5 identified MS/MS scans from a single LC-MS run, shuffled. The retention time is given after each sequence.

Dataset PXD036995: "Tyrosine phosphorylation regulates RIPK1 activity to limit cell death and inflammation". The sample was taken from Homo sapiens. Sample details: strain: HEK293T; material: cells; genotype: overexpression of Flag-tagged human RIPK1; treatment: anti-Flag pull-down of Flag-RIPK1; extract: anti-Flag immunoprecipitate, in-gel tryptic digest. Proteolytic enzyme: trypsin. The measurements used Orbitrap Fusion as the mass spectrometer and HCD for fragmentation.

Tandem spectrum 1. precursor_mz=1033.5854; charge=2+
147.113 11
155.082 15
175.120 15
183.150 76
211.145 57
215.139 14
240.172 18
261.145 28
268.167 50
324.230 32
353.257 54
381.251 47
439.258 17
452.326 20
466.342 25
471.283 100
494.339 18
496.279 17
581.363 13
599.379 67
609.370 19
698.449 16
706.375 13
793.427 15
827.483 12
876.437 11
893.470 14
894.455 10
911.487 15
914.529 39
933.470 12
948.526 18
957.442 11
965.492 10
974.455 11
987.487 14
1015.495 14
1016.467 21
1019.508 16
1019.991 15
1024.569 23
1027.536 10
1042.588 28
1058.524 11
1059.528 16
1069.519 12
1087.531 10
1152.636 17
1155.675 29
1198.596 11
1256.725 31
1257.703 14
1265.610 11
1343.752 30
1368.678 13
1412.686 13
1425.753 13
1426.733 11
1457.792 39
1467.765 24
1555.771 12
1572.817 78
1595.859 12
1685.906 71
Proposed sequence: IGPILDNSTLQSEVKPILE
Confidence: 99%
Interpreted peaks:
ion	m/z
y2 +LE	261.145
y4 +PI	471.283
y5 +K	599.379
y6 +V	698.449
y7 +E	827.483
y8 +S	914.529
y9 +Q	1042.588
y10 +L	1155.675
y11 +T	1256.725
y12 +S	1343.752
y13 +N	1457.792
y14 +D	1572.817
y15 +L	1685.906
y17(2+) +PI	948.526
b3 +IGP	268.167
b4 +I	381.251
b5 +L	494.339
b6 +D	609.370
b9 +NST	911.487
b10 +L	1024.569
b11 +Q	1152.636
b14 +SEV	1467.765
b15 +K	1595.859
y5-H2O	581.363
y14-NH3	1555.771
b7-NH3	706.375
b8-NH3	793.427
b9-H2O	893.470
b9-NH3	894.455
a3	240.172
a4	353.257
a5	466.342
internal-GP	155.082
internal-PI-CO	183.150
internal-PI	211.145
internal-TL	215.139
internal-PIL	324.230
internal-PILD	439.258
internal-KPIL	452.326
Recorded at 88.0 min

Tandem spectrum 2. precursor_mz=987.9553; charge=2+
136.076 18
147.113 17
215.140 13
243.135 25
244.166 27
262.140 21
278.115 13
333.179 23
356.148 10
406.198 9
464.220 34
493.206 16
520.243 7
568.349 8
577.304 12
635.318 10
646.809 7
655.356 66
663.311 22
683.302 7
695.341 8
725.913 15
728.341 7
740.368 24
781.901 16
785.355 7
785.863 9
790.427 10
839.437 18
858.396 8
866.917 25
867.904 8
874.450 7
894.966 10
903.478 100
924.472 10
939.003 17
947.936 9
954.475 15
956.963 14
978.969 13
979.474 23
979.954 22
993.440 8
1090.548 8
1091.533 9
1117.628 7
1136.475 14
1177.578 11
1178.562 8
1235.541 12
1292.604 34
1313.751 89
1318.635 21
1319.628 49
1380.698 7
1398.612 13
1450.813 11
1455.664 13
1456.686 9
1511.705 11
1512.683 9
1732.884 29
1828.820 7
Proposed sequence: LEYNYNSHN[Deamidated]VYIMADK
Confidence: 95%
Interpreted peaks:
ion	m/z
y1 +K	147.113
y2 +D	262.140
y3 +A	333.179
y4 +M	464.220
y5 +I	577.304
y6 +Y	740.368
y7 +V	839.437
y8 +N[Deamidated]	954.475
y9 +H	1091.533
y10 +S	1178.562
y11 +N	1292.604
y11(2+)	646.809
y12 +Y	1455.664
y12(2+)	728.341
y13(2+) +N	785.355
b2 +LE	243.135
b3 +Y	406.198
b4 +N	520.243
b5 +Y	683.302
b9	1136.475
b10 +V	1235.541
b11 +Y	1398.612
b12 +I	1511.705
b15 +MAD	1828.820
a2	215.140
imm Y	136.076
y13(2+)+i	785.863
Recorded at 53.1 min

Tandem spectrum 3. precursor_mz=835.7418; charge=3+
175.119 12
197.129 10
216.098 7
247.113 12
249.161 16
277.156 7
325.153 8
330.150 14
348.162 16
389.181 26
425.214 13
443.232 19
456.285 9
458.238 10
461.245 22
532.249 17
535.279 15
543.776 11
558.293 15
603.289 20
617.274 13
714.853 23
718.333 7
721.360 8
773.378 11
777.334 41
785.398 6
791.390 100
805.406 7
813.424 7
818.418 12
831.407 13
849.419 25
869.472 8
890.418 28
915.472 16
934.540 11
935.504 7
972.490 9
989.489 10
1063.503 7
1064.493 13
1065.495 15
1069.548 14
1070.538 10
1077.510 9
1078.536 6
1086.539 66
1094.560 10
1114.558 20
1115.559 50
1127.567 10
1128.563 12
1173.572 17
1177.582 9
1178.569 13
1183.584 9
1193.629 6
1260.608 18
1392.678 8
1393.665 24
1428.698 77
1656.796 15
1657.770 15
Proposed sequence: VM[Oxidation]TIPYQPMPASSPVIC[Propionamide]AGGQDR
Confidence: 90%
Interpreted peaks:
ion	m/z
y1 +R	175.119
y5	532.249
y6 +A	603.289
y7 +C[Propionamide]	777.334
y8 +I	890.418
y9 +V	989.489
y10 +P	1086.539
y10(2+)	543.776
y11 +S	1173.572
y12 +S	1260.608
y14 +PA	1428.698
y14(2+)	714.853
y16 +PM	1656.796
b2 +VM[Oxidation]	247.113
b3 +T	348.162
b4 +I	461.245
b5 +P	558.293
b6 +Y	721.360
b7 +Q	849.419
b9 +PM	1077.510
b3-H2O	330.150
b4-H2O	443.232
b7-H2O	831.407
internal-PV	197.129
internal-PYQ	389.181
internal-PYQPM	617.274
Recorded at 67.3 min

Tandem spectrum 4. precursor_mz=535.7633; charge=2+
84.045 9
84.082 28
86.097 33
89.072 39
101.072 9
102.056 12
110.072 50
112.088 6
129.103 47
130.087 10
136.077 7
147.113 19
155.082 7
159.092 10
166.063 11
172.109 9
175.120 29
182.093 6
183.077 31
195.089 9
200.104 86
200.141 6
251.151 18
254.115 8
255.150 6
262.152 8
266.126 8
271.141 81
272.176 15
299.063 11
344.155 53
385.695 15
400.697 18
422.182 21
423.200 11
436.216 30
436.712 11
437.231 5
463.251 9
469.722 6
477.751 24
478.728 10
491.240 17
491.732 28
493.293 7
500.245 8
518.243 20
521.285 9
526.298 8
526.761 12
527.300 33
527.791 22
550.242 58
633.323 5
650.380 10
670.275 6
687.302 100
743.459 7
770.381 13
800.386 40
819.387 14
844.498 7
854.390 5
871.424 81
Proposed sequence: AQALHQC[Carbamidomethyl]SR
Confidence: 99%
Interpreted peaks:
ion	m/z
y1 +R	175.120
y2 +S	262.152
y3 +C[Carbamidomethyl]	422.182
y4 +Q	550.242
y5 +H	687.302
y5(2+)	344.155
y6 +L	800.386
y6(2+)	400.697
y7 +A	871.424
y7(2+)	436.216
y8(2+) +Q	500.245
b2 +AQ	200.104
b3 +A	271.141
b5 +LH	521.285
y5-NH3	670.275
y7-NH3	854.390
y8-H2O(2+)	491.240
y8-NH3(2+)	491.732
b2-H2O	182.093
b2-NH3	183.077
b3-NH3	254.115
a2	172.109
a5	493.293
prec-H2O(2+)	526.761
internal-LH	251.151
internal-HQ	266.126
imm Q-NH3	84.045
imm L/I	86.097
imm Q	101.072
imm H	110.072
imm R-NH3	112.088
Recorded at 28.5 min

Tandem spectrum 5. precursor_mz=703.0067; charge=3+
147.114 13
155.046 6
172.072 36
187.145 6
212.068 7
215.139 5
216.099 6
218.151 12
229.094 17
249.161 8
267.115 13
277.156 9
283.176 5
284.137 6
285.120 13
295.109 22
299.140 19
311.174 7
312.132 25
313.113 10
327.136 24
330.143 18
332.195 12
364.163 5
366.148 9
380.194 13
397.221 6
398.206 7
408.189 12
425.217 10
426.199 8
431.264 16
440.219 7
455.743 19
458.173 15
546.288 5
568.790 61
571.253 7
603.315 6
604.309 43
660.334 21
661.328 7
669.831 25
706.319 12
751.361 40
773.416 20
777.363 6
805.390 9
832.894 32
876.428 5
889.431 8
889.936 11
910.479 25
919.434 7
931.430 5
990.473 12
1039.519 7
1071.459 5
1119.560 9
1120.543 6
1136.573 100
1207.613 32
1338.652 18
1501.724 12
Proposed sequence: NGGTLYYMAPEHLNDVNAK
Confidence: 99%
Interpreted peaks:
ion	m/z
y1 +K	147.114
y2 +A	218.151
y3 +N	332.195
y4 +V	431.264
y5 +D	546.288
y6 +N	660.334
y7 +L	773.416
y8 +H	910.479
y8(2+)	455.743
y9 +E	1039.519
y10 +P	1136.573
y10(2+)	568.790
y11 +A	1207.613
y11(2+)	604.309
y12 +M	1338.652
y12(2+)	669.831
y13 +Y	1501.724
y13(2+)	751.361
y14(2+) +Y	832.894
y15(2+) +L	889.431
b2 +NG	172.072
b3 +G	229.094
b4 +T	330.143
b2-NH3	155.046
b3-NH3	212.068
b4-H2O	312.132
b4-NH3	313.113
b5-H2O	425.217
b5-NH3	426.199
internal-TL-CO	187.145
internal-TL	215.139
internal-GGT	216.099
internal-LY-CO	249.161
internal-LY	277.156
internal-YY-CO	299.140
internal-YY	327.136
internal-PEH	364.163
internal-YMA	366.148
internal-EHL	380.194
internal-LYY	440.219
internal-YYM	458.173
internal-PEHLND	706.319
y15(2+)+i	889.936
Recorded at 50.9 min